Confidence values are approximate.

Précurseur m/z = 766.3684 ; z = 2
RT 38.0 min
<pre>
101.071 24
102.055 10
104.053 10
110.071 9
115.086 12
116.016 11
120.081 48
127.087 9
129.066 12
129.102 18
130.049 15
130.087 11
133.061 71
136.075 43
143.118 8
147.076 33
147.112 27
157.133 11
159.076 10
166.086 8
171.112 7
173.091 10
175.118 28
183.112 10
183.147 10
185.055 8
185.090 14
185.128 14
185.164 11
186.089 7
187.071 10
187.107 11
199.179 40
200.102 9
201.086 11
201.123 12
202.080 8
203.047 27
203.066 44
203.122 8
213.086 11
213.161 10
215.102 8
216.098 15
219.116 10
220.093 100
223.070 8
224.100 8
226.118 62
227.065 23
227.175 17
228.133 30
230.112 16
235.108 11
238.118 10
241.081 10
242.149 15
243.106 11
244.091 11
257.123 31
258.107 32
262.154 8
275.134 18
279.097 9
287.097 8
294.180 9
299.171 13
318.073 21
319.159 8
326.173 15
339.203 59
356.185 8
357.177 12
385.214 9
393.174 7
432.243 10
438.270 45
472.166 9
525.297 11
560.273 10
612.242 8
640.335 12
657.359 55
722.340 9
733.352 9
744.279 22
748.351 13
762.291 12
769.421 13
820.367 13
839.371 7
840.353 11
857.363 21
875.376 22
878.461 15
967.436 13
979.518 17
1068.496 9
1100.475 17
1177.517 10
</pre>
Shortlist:
1. EGTDSSQGIPQLVSN - 99%
Mods: none
Error: +4.0 ppm
Cleavages seen: 7 of 14
Protein match: T-complex protein 1 subunit eta (CCT7, Q99832)
Position in protein: 11-25
Protein's organism: Homo sapiens
Precursor neutral mass: 1530.722 Da
Termini: one end was not made by the enzyme
Fragment matches: 133.061 -> y1; 220.093 -> y2; 319.159 -> y3; 432.243 -> y4; 657.359 -> y6; 187.071 -> b2; 762.291 -> b8; 875.376 -> b9; 1100.475 -> b11; 202.080 -> y2-H2O; 203.066 -> y2-NH3; 640.335 -> y6-NH3; 472.166 -> b5-H2O; 744.279 -> b8-H2O; 857.363 -> b9-H2O; 102.055 -> a1; 159.076 -> a2; 299.171 -> int. QGI; 339.203 -> int. IPQ; 438.270 -> int. PQLV; 101.071 -> imm Q

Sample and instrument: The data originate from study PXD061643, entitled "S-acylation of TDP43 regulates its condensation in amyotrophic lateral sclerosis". Taxon: Homo sapiens. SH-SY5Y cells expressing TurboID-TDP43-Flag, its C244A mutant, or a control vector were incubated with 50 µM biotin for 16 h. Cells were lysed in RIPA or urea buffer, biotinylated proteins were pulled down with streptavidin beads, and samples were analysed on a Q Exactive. Digestion of the proteins employed trypsin. MS instrument: Q Exactive | fragmentation: HCD.